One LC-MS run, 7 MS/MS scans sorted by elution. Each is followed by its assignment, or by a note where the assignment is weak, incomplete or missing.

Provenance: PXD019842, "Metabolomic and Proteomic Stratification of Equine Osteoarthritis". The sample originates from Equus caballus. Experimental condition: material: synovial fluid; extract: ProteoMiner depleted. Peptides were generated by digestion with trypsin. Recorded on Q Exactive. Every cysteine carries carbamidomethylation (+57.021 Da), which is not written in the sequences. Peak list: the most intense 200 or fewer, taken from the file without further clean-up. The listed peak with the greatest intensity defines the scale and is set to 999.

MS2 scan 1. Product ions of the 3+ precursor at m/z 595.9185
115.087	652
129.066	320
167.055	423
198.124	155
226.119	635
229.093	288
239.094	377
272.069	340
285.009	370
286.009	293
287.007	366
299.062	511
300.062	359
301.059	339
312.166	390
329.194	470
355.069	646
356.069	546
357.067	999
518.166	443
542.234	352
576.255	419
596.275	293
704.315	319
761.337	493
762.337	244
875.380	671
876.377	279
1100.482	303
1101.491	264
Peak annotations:
- 329.194: y3
- 576.255: y5
- 704.315: y7
- 761.337: y8
- 875.380: y9
- 1100.482: y11
- 518.166: b4
- 312.166: y3-NH3
- 542.234: y11-NH3^2
- 272.069: b2-H2O
- 229.093: internal NGG
- 762.337: y8 M+1
- 876.377: y9 M+1
- 1101.491: y11 M+1
Proposed sequence: ECNNPAPQNGGASCPGR
Match probability: 0.90
PTMs: only the fixed ones; Precursor mass error: +1.0 ppm; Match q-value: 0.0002; Organism: Equus caballus; Stretches of unproven order: E1-N4, P5-A6, P7-Q8, G11-A12, S13-C14, P15-R17

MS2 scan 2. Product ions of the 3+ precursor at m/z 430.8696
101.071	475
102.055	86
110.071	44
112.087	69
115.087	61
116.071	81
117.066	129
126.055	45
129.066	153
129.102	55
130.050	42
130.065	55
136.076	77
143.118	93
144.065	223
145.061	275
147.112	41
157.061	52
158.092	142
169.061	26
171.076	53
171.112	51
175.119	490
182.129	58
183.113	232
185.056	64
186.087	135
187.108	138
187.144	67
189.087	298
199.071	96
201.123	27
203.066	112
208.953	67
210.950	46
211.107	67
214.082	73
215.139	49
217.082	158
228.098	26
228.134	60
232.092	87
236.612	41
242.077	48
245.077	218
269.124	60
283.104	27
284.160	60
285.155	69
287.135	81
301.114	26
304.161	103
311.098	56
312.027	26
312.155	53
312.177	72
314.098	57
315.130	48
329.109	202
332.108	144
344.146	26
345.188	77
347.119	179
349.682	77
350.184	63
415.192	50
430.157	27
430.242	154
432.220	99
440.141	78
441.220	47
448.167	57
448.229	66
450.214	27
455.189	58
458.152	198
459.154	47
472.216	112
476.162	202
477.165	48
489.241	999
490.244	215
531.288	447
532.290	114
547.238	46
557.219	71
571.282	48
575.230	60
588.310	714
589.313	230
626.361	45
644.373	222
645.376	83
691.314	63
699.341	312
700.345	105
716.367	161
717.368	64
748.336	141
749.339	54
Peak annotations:
- 175.119: y1
- 304.161: y2
- 489.241: y4
- 588.310: y5
- 716.367: y6
- 145.061: b2
- 232.092: b3
- 347.119: b4
- 476.162: b5
- 575.230: b6
- 158.092: y1-NH3
- 287.135: y2-NH3
- 415.192: y3-NH3
- 472.216: y4-NH3
- 236.612: y4-NH3^2
- 571.282: y5-NH3
- 699.341: y6-NH3
- 349.682: y6-H2O^2
- 214.082: b3-H2O
- 329.109: b4-H2O
- 458.152: b5-H2O
- 557.219: b6-H2O
- 117.066: a2
- 448.167: a5
- 547.238: a6
- 185.056: internal SD-H2O
- 186.087: internal GQ
- 203.066: internal SD
- 217.082: internal DE-CO
- 228.134: internal VQ
- 245.077: internal DE
- 285.155: internal QVG
- 314.098: internal SDE-H2O
- 315.130: internal GQE
- 332.108: internal SDE
- 344.146: internal DEV
- 101.071: imm. Q
- 102.055: imm. E
- 112.087: imm. R-NH3
- 350.184: y6-H2O^2 M+1
- 459.154: b5-H2O M+1
- 477.165: b5 M+1
- 490.244: y4 M+1
- 589.313: y5 M+1
- 700.345: y6-NH3 M+1
- 717.368: y6 M+1
Proposed sequence: SGSDEVQVGQER
Match probability: 0.99
PTMs: none; Precursor mass error: +1.7 ppm; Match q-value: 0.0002; Organism: Equus caballus; Stretches of unproven order: S1-G2, G9-Q10

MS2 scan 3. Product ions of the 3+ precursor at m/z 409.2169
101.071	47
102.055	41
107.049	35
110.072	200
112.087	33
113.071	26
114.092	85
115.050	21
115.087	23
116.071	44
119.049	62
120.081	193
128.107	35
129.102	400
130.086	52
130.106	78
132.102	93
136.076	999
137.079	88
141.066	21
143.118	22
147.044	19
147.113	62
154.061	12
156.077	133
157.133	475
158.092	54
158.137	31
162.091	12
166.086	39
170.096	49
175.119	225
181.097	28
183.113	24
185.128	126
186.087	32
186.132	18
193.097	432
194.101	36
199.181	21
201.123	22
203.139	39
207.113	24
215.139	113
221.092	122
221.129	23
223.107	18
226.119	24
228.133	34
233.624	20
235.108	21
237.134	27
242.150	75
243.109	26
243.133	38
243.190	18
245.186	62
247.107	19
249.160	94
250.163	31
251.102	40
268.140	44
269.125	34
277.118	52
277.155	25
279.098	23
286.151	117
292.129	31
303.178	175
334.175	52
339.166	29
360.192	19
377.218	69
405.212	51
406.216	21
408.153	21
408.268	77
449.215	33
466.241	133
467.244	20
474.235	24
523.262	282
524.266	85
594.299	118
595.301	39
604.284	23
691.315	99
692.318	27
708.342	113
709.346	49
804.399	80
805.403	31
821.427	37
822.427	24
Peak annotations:
- 175.119: y1
- 303.178: y2
- 466.241: y3
- 233.624: y3^2
- 523.262: y4
- 594.299: y5
- 708.342: y6
- 821.427: y7
- 185.128: b2
- 242.150: b3
- 405.212: b4
- 158.092: y1-NH3
- 286.151: y2-NH3
- 449.215: y3-NH3
- 691.315: y6-NH3
- 804.399: y7-NH3
- 157.133: a2
- 377.218: a4
- 186.087: internal NA
- 193.097: internal GY-CO
- 221.092: internal GY
- 228.133: internal LN
- 243.109: internal NAG
- 249.160: internal YL-CO
- 277.155: internal YL
- 292.129: internal YQ
- 334.175: internal IGY
- 101.071: imm. Q
- 112.087: imm. R-NH3
- 136.076: imm. Y
- 137.079: imm. Y M+1
- 158.137: a2 M+1
- 186.132: b2 M+1
- 194.101: internal GY-CO M+1
- 250.163: internal YL-CO M+1
- 406.216: b4 M+1
- 467.244: y3 M+1
- 524.266: y4 M+1
- 595.301: y5 M+1
- 692.318: y6-NH3 M+1
- 709.346: y6 M+1
- 805.403: y7-NH3 M+1
- 822.427: y7 M+1
Proposed sequence: AIGYLNAGYQR
Match probability: 0.99
PTMs: none; Precursor mass error: +3.1 ppm; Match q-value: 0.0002; Organism: Equus caballus; Stretches of unproven order: A1-I2

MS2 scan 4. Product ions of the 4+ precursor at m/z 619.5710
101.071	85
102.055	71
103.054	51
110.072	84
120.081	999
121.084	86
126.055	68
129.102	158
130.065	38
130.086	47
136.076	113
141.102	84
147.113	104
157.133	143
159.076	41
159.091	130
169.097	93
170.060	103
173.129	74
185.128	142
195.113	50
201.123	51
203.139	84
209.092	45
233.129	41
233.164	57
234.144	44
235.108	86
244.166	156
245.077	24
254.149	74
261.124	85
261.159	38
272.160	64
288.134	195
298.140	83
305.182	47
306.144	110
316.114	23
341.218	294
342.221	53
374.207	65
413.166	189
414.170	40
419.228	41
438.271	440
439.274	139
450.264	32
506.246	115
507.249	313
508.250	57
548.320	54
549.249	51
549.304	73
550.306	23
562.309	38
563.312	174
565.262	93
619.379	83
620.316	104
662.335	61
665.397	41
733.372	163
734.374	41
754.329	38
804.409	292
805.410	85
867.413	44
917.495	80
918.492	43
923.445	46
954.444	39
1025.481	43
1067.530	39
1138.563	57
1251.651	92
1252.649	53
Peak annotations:
- 147.113: y1
- 244.166: y2
- 341.218: y3
- 438.271: y4
- 665.397: y6
- 185.128: b2
- 272.160: b3
- 1025.481: b9
- 1138.563: b10
- 1251.651: b11
- 129.102: y1-H2O
- 130.086: y1-NH3
- 549.304: y5-NH3
- 254.149: b3-H2O
- 157.133: a2
- 141.102: internal PA-CO
- 159.076: internal AS
- 169.097: internal PA
- 173.129: internal SL-CO
- 195.113: internal PP
- 201.123: internal SL
- 245.077: internal ED
- 298.140: internal PAE
- 316.114: internal AED
- 413.166: internal PAED
- 101.071: imm. Q
- 102.055: imm. E
- 110.072: imm. H
- 120.081: imm. F
- 121.084: imm. F M+1
- 342.221: y3 M+1
- 414.170: internal PAED M+1
- 439.274: y4 M+1
- 550.306: y5-NH3 M+1
- 1252.649: b11 M+1
Proposed sequence: IASLTQNCHIIPAEDFVQPPPK
Match probability: 0.90
PTMs: only the fixed ones; Precursor mass error: -3.2 ppm; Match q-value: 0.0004; Organism: Equus caballus; Stretches of unproven order: I1-A2, L4-H9, P12-F16, V17-Q18

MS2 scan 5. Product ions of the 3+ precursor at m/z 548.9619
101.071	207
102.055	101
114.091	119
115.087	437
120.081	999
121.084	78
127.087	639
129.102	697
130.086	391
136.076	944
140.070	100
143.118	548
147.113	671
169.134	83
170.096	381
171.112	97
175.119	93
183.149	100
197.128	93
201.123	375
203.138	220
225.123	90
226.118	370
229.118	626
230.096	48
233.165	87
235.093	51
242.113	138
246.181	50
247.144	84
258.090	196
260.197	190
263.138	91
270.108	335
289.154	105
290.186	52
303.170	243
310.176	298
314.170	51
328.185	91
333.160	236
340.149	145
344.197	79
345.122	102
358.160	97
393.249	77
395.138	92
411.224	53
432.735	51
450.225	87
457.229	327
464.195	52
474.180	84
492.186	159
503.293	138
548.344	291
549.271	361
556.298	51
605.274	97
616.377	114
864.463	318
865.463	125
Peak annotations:
- 147.113: y1
- 260.197: y2
- 864.463: y7
- 432.735: y7^2
- 229.118: b2
- 457.229: b4
- 556.298: b5
- 129.102: y1-H2O
- 130.086: y1-NH3
- 201.123: a2
- 328.185: internal LDV
- 340.149: internal ELD-H2O
- 345.122: internal PCS
- 358.160: internal ELD
- 395.138: internal CSF
- 605.274: internal PCSFI
- 101.071: imm. Q
- 102.055: imm. E
- 120.081: imm. F
- 121.084: imm. F M+1
- 865.463: y7 M+1
Proposed sequence: VELDVPQPCSFILK
Match probability: 0.90
PTMs: only the fixed ones; Precursor mass error: +2.8 ppm; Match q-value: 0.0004; Organism: Equus caballus; Stretches of unproven order: V1-E2, L3-D4, P6-Q7, P8-I12

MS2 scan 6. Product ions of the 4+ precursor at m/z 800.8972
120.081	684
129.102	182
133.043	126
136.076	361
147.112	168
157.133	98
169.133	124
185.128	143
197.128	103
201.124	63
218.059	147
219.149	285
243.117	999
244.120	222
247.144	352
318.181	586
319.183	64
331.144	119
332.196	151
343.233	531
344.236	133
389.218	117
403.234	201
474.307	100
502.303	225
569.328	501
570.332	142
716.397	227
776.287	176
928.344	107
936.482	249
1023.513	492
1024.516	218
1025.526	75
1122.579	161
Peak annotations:
- 147.112: y1
- 343.233: y3
- 569.328: y5
- 716.397: y6
- 936.482: y8
- 1023.513: y9
- 1122.579: y10
- 247.144: b2
- 318.181: b3
- 502.303: b5
- 129.102: y1-H2O
- 219.149: a2
- 474.307: a5
- 157.133: internal AL-CO
- 169.133: internal PV-CO
- 185.128: internal AL
- 197.128: internal PV
- 201.124: internal TV
- 218.059: internal GC
- 331.144: internal LGC
- 332.196: internal FAL
- 403.234: internal FALA
- 120.081: imm. F
- 133.043: imm. C(cam)
- 136.076: imm. Y
- 319.183: b3 M+1
- 344.236: y3 M+1
- 570.332: y5 M+1
- 1024.516: y9 M+1
- 1025.526: y9 M+2
Proposed sequence: VFALAPGCGTTSDSTVALGCLVSGYFPEPVK
Match probability: 0.90
PTMs: only the fixed ones; Precursor mass error: +0.8 ppm; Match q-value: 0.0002; Stretches of unproven order: V1-F2, L4-A5, P6-L21, G24-Y25, P27-E28, P29-V30

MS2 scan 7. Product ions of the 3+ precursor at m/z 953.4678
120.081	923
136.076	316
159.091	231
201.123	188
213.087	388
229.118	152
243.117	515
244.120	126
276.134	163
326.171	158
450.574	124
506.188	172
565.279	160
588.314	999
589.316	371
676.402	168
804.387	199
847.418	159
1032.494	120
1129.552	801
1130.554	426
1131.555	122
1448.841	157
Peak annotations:
- 588.314: y5
- 804.387: y7
- 1032.494: y9
- 1129.552: y10
- 565.279: y10^2
- 229.118: b2
- 847.418: b8-H2O
- 201.123: a2
- 213.087: internal PD
- 276.134: internal FQ
- 326.171: internal IPD
- 506.188: internal FQDD
- 120.081: imm. F
- 136.076: imm. Y
- 159.091: imm. W
- 589.316: y5 M+1
- 1130.554: y10 M+1
- 1131.555: y10 M+2
Proposed sequence: EVYTATSIFQDDFVIPDISEPGTWK
Match probability: 0.60